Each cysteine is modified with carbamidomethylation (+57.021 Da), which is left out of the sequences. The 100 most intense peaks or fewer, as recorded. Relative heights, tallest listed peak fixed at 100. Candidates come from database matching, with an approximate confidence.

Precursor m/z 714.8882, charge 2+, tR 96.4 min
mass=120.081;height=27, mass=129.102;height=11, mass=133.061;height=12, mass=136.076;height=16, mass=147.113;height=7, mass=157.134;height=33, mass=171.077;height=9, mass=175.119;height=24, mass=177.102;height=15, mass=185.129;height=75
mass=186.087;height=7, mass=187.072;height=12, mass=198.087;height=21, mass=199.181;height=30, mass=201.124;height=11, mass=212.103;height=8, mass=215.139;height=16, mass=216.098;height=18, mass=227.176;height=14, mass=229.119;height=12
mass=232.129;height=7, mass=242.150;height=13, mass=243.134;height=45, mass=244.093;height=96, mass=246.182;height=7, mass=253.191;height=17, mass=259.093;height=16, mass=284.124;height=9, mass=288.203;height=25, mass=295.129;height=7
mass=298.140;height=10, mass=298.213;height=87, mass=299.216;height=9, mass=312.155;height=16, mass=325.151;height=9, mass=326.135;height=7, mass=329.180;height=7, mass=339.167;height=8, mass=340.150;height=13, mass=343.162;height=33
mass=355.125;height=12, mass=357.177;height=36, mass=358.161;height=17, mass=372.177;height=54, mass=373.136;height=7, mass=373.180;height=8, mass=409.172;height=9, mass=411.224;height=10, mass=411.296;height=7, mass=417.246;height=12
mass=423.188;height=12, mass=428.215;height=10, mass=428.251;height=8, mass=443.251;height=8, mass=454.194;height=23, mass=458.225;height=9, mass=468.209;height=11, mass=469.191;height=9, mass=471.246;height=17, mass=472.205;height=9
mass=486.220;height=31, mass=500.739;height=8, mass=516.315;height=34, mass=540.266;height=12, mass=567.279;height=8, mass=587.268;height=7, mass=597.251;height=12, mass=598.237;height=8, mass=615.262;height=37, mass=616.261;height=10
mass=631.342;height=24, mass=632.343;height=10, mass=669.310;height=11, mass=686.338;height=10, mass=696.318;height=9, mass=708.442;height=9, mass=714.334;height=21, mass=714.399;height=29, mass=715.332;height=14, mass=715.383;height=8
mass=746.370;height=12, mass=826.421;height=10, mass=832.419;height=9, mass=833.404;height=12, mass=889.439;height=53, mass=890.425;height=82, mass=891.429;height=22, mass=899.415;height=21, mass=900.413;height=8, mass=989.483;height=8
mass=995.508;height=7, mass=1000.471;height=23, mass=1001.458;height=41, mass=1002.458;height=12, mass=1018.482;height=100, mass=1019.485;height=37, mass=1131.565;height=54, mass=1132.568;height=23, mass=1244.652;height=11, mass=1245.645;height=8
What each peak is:
175.119  y1 +R
288.203  y2 +I
417.246  y3 +E
516.315  y4 +V
631.342  y5 +D
746.370  y6 +N(+0.98)
833.404  y7 +S
890.425  y8 +G
1018.482  y9 +Q
1131.565  y10 +I
1244.652  y11 +L
185.129  b2 +AL
298.213  b3 +L
411.296  b4 +I
1000.471  y9-H2O
1001.458  y9-NH3
500.739  y9-H2O 2+
995.508  b10-NH3
157.134  a2
299.216  b3 isotope
632.343  y5 isotope
891.429  y8 isotope
1002.458  y9-NH3 isotope
1019.485  y9 isotope
1132.568  y10 isotope
1245.645  y11 isotope
Interpretation: ALLIQGSN(+0.98)DVEIR (firm)
Modified residues: deamidation on N8
Molecular formula: C61H105N17O22
Calculated mass: 1427.7620 Da
Mass error: -0.1 ppm
Explained intensity: 40%
Backbone bonds with an ion: 11 of 12
From protein: Collagen alpha-1(II) chain (COL2A1, P02458)
Protein positions: 1410-1422

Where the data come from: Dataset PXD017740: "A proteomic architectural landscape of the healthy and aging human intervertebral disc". In terms of species, the sample is from Homo sapiens. Conditions of this sample: material: intervertebral disc; extract: 4M guanidine hydrochloride extract, tryptic peptides; fraction: high pH reversed-phase fraction 2. Digested with trypsin. MS/MS on Orbitrap Fusion Lumos, fragmentation by HCD.